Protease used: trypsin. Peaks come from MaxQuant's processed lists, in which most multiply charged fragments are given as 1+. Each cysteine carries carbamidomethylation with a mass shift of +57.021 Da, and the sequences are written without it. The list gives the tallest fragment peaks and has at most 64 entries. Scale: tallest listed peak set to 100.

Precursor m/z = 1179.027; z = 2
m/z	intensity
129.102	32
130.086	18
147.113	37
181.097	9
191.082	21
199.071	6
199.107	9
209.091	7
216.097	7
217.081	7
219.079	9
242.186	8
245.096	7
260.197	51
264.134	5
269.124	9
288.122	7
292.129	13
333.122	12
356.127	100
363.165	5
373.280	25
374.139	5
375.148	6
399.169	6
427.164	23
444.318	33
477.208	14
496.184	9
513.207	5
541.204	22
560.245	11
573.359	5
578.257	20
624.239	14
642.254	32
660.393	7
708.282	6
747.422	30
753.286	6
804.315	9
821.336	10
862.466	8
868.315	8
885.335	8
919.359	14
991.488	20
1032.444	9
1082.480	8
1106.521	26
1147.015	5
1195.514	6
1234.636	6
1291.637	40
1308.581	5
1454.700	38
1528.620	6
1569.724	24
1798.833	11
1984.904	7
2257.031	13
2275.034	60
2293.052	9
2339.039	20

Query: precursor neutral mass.
2356.039 Da, from (m/z − 1.00728) × 2.

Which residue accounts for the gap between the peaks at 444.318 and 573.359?
Observed difference: 129.041. Matching residue: glutamate (E). Residue mass: 129.043.

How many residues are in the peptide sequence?
The peptide is 21 residues long.

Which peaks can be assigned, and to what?
* 129.102 = y1-H2O
* 130.086 = y1-NH3
* 147.113 = y1
* 199.071 = internal SE-H2O
* 199.107 = a2
* 209.091 = b2-H2O
* 216.097 = internal NT
* 217.081 = internal SE
* 219.079 = internal M[Oxidation]A
* 242.186 = y2-H2O
* 245.096 = internal PM[Oxidation]
* 260.197 = y2
* 288.122 = internal SEA
* 333.122 = internal M[Oxidation]AN
* 356.127 = b3-H2O
* 373.280 = y3
* 374.139 = b3
* 375.148 = internal SSEA
* 427.164 = b4-H2O
* 444.318 = y4
* 541.204 = b5-H2O
* 573.359 = y5
* 642.254 = b6-H2O
* 660.393 = y6
* 747.422 = y7
* 885.335 = b8-H2O
* 991.488 = y9
* 1106.521 = y10
* 1291.637 = y12
* 1454.700 = y13
* 1569.724 = y14
* 1798.833 = y16

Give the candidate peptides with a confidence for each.
EPM[Oxidation]ANTQDYGKDEDSSEALLK (99%)

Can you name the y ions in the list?
y1, y2, y3, y4, y5, y6, y7, y9, y10, y12, y13, y14 and y16.

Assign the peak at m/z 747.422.
m/z 747.422 is labelled y7, which refers to the last 7 residues (SSEALLK), charge 1+.

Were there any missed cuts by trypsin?
Missed cleavage count: 1; located after K11.

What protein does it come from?
Spectrin alpha chain isoform X1 (LOC118262349, A0A9R0DVP7, Spodoptera frugiperda), residues 914 to 934.